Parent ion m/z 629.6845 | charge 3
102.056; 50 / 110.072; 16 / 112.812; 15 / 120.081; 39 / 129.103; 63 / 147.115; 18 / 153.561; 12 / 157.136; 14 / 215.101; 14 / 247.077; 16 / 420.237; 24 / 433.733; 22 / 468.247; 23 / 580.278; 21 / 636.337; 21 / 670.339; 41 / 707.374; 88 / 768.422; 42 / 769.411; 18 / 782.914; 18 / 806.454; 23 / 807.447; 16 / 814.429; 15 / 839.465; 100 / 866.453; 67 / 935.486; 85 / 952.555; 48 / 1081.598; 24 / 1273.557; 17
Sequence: [-17.0265]-QLKPADAVEIAEEHLLK, 99%
Molecular formula: C85H139N21O27
Mass error: +8.9 ppm
Share of listed intensity explained: 66%
Precursor neutral mass: 1886.032 Da
Ion assignments: E immonium (102.056), H immonium (110.072), y1-H2O (129.103), y1 (147.115), y7^2 (420.237), b9^2 (468.247), b6 (636.337), b7 (707.374), y6 (768.422), b8 (806.454), b15^2 (814.429), y7 (839.465), b9 (935.486), y8 (952.555), y9 (1081.598)

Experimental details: The biological source of the sample is Desulfofundulus sp. TPOSR. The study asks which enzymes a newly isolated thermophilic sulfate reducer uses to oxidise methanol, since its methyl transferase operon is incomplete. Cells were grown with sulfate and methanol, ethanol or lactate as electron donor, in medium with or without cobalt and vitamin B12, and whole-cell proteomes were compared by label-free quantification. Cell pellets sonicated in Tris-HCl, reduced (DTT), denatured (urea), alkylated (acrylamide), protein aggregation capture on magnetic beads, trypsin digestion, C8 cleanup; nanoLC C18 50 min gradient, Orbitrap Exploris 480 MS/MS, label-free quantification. Proteolysis: trypsin. Fragmentation by HCD; spectra measured on Orbitrap Exploris 480.